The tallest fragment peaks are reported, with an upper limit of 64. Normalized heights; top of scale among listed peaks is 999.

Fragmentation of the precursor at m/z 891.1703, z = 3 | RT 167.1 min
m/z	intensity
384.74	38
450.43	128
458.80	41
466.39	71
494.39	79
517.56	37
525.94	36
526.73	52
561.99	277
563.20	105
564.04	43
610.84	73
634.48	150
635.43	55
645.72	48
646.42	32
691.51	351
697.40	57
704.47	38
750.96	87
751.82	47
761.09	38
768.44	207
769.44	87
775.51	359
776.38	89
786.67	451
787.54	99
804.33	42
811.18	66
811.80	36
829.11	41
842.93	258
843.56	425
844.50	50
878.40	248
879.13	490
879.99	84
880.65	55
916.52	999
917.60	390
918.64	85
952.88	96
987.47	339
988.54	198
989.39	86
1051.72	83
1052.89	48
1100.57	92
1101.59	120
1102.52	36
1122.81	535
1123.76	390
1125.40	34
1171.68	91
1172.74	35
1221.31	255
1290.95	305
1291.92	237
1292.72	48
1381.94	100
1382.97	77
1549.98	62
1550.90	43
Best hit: (tmt)-LLLQAPWAPAPIAIAPDMQNVGR
Estimated confidence: 0.90
Runners-up: none
Modified residues: a TMT 6/10/11-plex tag on the N-terminus; Chemical formula: C120[13C]4H200N31[15N]O31S; Theoretical neutral mass: 2670.4883 Da; Backbone bonds with an ion: 10 of 22; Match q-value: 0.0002; Neutral mass: 2670.489 Da; Residues whose order the peaks leave open: L1-Q4, P6-W7, P9-A10, P11-I12, P16-D17, M18-R23
Annotation:
384.74	38	unassigned
450.43	128	unassigned
458.80	41	y8 2+
466.39	71	unassigned
494.39	79	y9 2+
517.56	37	unassigned
525.94	36	unassigned
526.73	52	unassigned
561.99	277	b8 2+
563.20	105	unassigned
564.04	43	unassigned
610.84	73	unassigned
634.48	150	unassigned
635.43	55	unassigned
645.72	48	unassigned
646.42	32	unassigned
691.51	351	y13 2+
697.40	57	b4
704.47	38	y6
750.96	87	b12 2+
751.82	47	unassigned
761.09	38	unassigned
768.44	207	b5
769.44	87	b5 13C
775.51	359	y15 2+
776.38	89	unassigned
786.67	451	b13 2+
787.54	99	unassigned
804.33	42	unassigned
811.18	66	y16 2+
811.80	36	unassigned
829.11	41	unassigned
842.93	258	b14 2+
843.56	425	unassigned
844.50	50	unassigned
878.40	248	b15 2+
879.13	490	unassigned
879.99	84	unassigned
880.65	55	unassigned
916.52	999	y8
917.60	390	y8 13C
918.64	85	unassigned
952.88	96	y18 2+
987.47	339	y9
988.54	198	y9 13C
989.39	86	unassigned
1051.72	83	b7
1052.89	48	b7 13C
1100.57	92	y10
1101.59	120	unassigned
1102.52	36	unassigned
1122.81	535	b8
1123.76	390	b8 13C
1125.40	34	unassigned
1171.68	91	y11
1172.74	35	y11 13C
1221.31	255	unassigned
1290.95	305	b10
1291.92	237	b10 13C
1292.72	48	unassigned
1381.94	100	y13
1382.97	77	y13 13C
1549.98	62	y15
1550.90	43	y15 13C

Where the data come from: In terms of species, the sample is from Paratrimastix pyriformis. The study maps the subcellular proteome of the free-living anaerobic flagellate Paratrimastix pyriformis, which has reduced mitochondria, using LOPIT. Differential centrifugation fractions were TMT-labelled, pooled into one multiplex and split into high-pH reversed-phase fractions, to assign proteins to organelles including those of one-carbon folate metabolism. Differential centrifugation fractions (9 pellets plus cytosol); SP3 trypsin digestion; TMT10plex labelling; pooled and high-pH reversed-phase fractionated into 8 fractions; nanoLC on 50 cm EASY-Spray column, Orbitrap Fusion SPS-MS3. Sample conditions: material: cells; tmt channels: differential centrifugation subcellular fractions (LOPIT). The proteins had been digested by trypsin. Fragmentation was carried out by CID, with Orbitrap Fusion as the instrument. Fragment m/z values are accurate only to about 0.5.